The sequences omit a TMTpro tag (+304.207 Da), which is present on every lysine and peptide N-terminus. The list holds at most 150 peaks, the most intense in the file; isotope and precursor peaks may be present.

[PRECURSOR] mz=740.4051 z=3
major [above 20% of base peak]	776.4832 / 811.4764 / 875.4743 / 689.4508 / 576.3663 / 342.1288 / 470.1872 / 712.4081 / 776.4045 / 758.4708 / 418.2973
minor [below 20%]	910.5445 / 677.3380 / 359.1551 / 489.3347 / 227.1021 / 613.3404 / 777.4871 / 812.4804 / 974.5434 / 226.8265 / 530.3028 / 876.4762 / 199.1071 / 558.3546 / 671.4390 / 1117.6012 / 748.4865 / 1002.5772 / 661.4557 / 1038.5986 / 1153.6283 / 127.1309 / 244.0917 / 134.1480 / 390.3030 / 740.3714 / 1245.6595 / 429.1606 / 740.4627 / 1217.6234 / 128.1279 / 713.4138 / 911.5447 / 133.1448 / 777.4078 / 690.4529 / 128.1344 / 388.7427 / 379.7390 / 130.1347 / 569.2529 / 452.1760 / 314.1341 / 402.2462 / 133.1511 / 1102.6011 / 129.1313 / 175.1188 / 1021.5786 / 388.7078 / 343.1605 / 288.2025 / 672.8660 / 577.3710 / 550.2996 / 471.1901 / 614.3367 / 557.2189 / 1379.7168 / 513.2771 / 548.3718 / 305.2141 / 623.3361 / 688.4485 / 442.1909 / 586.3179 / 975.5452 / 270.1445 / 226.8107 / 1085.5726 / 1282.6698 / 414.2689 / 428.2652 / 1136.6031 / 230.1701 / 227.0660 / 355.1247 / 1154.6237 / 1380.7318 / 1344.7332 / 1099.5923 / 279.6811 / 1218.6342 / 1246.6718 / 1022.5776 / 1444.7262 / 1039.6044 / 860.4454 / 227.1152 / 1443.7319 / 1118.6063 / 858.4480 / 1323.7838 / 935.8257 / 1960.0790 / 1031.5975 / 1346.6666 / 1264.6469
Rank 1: IASLSPEDQVVVM(+15.99)QNLR
Certainty: 99%
Next best: none in contention
Formula: C89[13C]7H164N24[15N]2O31S; Share of listed intensity explained: 88%; Bond coverage: 16 of 16; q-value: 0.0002; Protein's organism: Bdellovibrio bacteriovorus; Observed mass: 2218.193 Da; Order taken from the database: none
What each peak is:
- b5, 776.4832
- y7-CH4SO, 811.4764
- y7, 875.4743
- b4, 689.4508
- b3, 576.3663
- internal PED, 342.1288
- internal PEDQ, 470.1872
- y6-CH4SO, 712.4081
- y6, 776.4045
- b5-H2O, 758.4708
- b1, 418.2973
- y8-CH4SO, 910.5445
- y5, 677.3380
- b2, 489.3347
- internal PE, 227.1021
- y5-CH4SO, 613.3404
- b5 iso1, 777.4871
- y7-CH4SO iso1, 812.4804
- y8, 974.5434
- y4, 530.3028
- y7 iso1, 876.4762
- internal PE-CO, 199.1071
- b3-H2O, 558.3546
- b4-H2O, 671.4390
- b8, 1117.6012
- a5, 748.4865
- b7, 1002.5772
- a4, 661.4557
- y9-CH4SO, 1038.5986
- y10-CH4SO, 1153.6283
- reporter, 127.1309
- internal DQ, 244.0917
- reporter, 134.1480
- a1, 390.3030
- b9, 1245.6595
- internal SPED, 429.1606
- y10, 1217.6234
- reporter, 128.1279
- y6-CH4SO iso1, 713.4138
- y8-CH4SO iso1, 911.5447
- reporter, 133.1448
- y6 iso1, 777.4078
- b4 iso1, 690.4529
- reporter, 128.1344
- reporter, 130.1347
- internal PEDQV, 569.2529
- internal SPE, 314.1341
- y3, 402.2462
- reporter, 133.1511
- y9, 1102.6011
- reporter, 129.1313
- y1, 175.1188
- y6++, 388.7078
- internal DQV, 343.1605
- y2, 288.2025
- b3 iso1, 577.3710
- internal PEDQ iso1, 471.1901
- y12-CH4SO, 1379.7168
- y4-NH3, 513.2771
- a3, 548.3718
- cleaved tag, 305.2141
- y8 iso1, 975.5452
- y9-NH3, 1085.5726
- y11-CH4SO, 1282.6698
- y10-CH4SO iso1, 1154.6237
- y12-CH4SO iso1, 1380.7318
- b10, 1344.7332
- b8-H2O, 1099.5923
- y10 iso1, 1218.6342
- b9 iso1, 1246.6718
- y12 iso1, 1444.7262
- y9-CH4SO iso1, 1039.6044
- y12, 1443.7319
- b8 iso1, 1118.6063
- y7-NH3, 858.4480
- y11, 1346.6666

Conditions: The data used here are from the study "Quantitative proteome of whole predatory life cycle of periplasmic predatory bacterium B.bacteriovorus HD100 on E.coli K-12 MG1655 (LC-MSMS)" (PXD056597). Organism(s): Bdellovibrio bacteriovorus HD100. Recorded for this sample: strain: HD100 and K-12 MG1655; material: cell pellet; genotype: wild type; medium: Ca/HEPES buffer. Digestion of the proteins employed trypsin. The peptides were measured on Orbitrap Fusion Lumos.